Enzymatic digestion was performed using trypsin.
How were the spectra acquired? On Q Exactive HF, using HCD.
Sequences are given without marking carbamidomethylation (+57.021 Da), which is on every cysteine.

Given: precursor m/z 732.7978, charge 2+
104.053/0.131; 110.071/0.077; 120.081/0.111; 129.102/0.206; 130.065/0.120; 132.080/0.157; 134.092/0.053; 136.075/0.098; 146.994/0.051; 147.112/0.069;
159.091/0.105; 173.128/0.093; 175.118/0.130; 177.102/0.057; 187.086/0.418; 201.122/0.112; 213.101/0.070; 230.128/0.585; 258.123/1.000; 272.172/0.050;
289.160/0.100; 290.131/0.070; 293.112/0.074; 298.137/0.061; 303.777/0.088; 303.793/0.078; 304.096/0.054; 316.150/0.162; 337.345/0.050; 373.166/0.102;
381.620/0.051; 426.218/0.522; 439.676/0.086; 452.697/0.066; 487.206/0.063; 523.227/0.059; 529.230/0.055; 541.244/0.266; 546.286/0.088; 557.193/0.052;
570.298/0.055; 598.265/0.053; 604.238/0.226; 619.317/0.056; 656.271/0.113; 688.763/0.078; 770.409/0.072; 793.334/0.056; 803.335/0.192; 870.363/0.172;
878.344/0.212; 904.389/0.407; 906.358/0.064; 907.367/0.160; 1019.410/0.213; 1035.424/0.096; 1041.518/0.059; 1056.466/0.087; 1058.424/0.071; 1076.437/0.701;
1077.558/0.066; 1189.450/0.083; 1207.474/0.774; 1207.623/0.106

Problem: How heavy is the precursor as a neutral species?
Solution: 1463.581 Da, obtained as 2 × (m/z − 1.00728).

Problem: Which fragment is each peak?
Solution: 175.118 -> y1 +R; 289.160 -> y2 +N; 426.218 -> y3 +H; 541.244 -> y4 +D; 656.271 -> y5 +D; 803.335 -> y6 +F; 904.389 -> y7 +T; 452.697 -> y7^2; 1019.410 -> y8 +D; 1076.437 -> y9 +G; 1207.474 -> y10 +M; 604.238 -> y10^2; 258.123 -> b2 +AW; 1058.424 -> y9-18; 1189.450 -> y10-18; 688.763 -> y11-17^2; 230.128 -> a2; 304.096 -> internal MGD; 104.053 -> imm(M); 110.071 -> imm(H); 120.081 -> imm(F); 159.091 -> imm(W)

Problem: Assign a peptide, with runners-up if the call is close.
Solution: AWMGDTFDDHNR (99%)